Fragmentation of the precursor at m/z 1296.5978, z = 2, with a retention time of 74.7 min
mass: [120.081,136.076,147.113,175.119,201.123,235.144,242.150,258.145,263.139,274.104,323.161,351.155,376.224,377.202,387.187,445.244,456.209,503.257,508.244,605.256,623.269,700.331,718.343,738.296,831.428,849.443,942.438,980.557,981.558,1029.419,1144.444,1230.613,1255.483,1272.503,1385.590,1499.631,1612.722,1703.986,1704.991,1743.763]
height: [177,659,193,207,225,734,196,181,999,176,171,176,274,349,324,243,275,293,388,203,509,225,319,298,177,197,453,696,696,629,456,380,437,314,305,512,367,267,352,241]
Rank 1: VYLSADSLMLNIQDSGFDDMTEK
Match confidence: 0.99
Modifications: none; Precursor error: +1.5 ppm; Intensity explained: 71%; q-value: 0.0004; Species: Drosophila melanogaster; Measured neutral mass: 2591.181 Da; Order not shown by the fragments: V1-Y2, S4-L8, S15-F17, T21-E22
Peaks accounted for:
120.081: Imm-F
136.076: Imm-Y
147.113: y1
201.123: int LS
235.144: a2
242.150: int IQ
258.145: y2-H2O
263.139: b2
274.104: int SAD
376.224: b3
377.202: y3
387.187: int LSAD
445.244: b4-H2O
508.244: y4
605.256: y5-H2O
623.269: y5
718.343: b7-H2O
738.296: y6
831.428: b8-H2O
849.443: b8
1029.419: y9
1144.444: y10
1255.483: y11-NH3
1272.503: y11
1385.590: y12
1499.631: y13
1612.722: y14
1743.763: y15

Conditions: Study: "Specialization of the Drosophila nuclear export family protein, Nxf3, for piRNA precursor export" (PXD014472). The specimen is from Drosophila melanogaster. The sample: strain: w1118; material: ovary; genotype: wild type (control); time: 3-5 days old; treatment: Nxf3 immunoprecipitation; extract: anti-Nxf3 immunoprecipitate, on-bead trypsin digest. The proteins had been digested by trypsin. MS/MS on Q Exactive HF, fragmentation by HCD.